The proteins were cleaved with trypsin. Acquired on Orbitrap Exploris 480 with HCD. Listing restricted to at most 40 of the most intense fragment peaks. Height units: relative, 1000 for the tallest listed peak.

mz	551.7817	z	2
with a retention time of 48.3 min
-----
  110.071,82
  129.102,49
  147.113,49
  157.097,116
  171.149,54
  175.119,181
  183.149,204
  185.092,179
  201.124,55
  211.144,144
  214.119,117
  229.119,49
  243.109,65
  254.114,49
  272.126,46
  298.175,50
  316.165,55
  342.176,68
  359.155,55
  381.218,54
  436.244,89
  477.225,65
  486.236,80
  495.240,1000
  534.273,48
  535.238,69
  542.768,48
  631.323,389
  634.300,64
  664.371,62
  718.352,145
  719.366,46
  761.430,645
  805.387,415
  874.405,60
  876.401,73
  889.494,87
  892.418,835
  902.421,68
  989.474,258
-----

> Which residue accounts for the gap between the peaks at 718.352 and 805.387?
The residue mass of serine (S) is 87.032, which matches the gap of 87.035.

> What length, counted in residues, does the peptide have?
A total of 10 residues.

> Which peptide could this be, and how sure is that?
LPSSSPLMDR
ID confidence: very high, 99%

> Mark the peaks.
157.097 -> internal PS-CO; 175.119 -> y_1; 183.149 -> a_2; 185.092 -> internal PS; 211.144 -> b_2; 254.114 -> internal PSS-H2O; 272.126 -> internal PSS; 298.175 -> b_3; 316.165 -> y_5²⁺; 359.155 -> internal PSSS; 486.236 -> y_9-H2O²⁺; 495.240 -> y_9²⁺; 534.273 -> y_4; 631.323 -> y_5; 664.371 -> b_7-H2O; 718.352 -> y_6; 805.387 -> y_7; 874.405 -> y_8-H2O; 892.418 -> y_8; 989.474 -> y_9

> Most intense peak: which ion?
The signal at m/z 495.240 is annotated y_9²⁺: the last 9 residues (PSSSPLMDR), charge 2+.